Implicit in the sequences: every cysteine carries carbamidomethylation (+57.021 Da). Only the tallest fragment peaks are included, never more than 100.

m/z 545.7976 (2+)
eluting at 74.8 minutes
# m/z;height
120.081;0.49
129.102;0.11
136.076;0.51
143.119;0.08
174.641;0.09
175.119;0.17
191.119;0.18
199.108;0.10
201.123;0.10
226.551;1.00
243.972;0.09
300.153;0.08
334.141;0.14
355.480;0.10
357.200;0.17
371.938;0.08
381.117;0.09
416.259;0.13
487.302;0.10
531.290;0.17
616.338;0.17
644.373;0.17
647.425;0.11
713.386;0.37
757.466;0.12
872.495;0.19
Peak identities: 175.12 (y1 +R) | 416.26 (y4 +AVA) | 531.29 (y5 +D) | 644.37 (y6 +L) | 757.47 (y7 +I) | 872.50 (y8 +D) | 334.14 (b3 +FAD) | 191.12 (a2) | 120.08 (imm(F))
Top hit: FADILDAVAR
How sure: high, 99%
PTMs: none | Formula: C49H79N13O15 | Precursor error: -1.1 ppm | Explained intensity: 34% | Protein match: Uncharacterized protein (FOMPIDRAFT_1024110, S8E396) | Location: 195-204 | Measured neutral mass: 1089.581 Da

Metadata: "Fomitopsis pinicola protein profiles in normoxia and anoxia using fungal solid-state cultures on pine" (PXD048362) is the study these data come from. Organism of origin: Fomitopsis pinicola. Protein digestion was performed with trypsin. The data come from Orbitrap Exploris 480.